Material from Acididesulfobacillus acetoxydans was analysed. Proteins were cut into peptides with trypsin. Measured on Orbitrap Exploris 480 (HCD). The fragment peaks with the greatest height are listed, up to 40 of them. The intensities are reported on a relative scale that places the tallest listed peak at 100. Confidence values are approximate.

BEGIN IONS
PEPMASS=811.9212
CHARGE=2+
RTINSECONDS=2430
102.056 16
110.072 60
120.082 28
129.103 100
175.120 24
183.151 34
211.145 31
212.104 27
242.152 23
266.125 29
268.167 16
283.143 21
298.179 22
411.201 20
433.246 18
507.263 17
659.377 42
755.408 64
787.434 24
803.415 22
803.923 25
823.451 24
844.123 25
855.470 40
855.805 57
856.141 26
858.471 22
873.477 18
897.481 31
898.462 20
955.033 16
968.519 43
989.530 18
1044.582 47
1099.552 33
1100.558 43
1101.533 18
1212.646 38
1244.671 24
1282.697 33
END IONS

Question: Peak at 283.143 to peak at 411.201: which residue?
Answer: A gap of 128.058 fits glutamine (Q), residue mass 128.059.

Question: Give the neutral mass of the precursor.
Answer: 1621.828 Da, from (m/z − 1.00728) × 2.

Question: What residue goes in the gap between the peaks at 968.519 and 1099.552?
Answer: The gap amounts to 131.033; the matching residue is methionine (M) at residue mass 131.040.

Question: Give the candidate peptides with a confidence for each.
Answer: NPAQLMAGISHAAWR
Chance of being right: 99%
Competing matches: none found

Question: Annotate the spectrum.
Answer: H immonium at 110.072, y1 at 175.120, b2 at 212.104, internal AGI at 242.152, b3 at 283.143, b4 at 411.201, b5-NH3 at 507.263, parent-NH3 2+ at 803.415, parent-NH3 2+ M+1 at 803.923, y8 at 897.481, y9 at 968.519, y10 at 1099.552, y10 M+1 at 1100.558, y11 at 1212.646

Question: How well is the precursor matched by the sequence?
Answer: The calculated m/z comes out at 811.9146, for an error of +8.1 ppm.

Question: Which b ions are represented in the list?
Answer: b2, b3 and b4.

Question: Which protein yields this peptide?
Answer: Glucose-6-phosphate isomerase (pgi, A0A8S0XBH7), residues 254 to 268.

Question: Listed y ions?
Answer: y1, y8, y9, y10 and y11.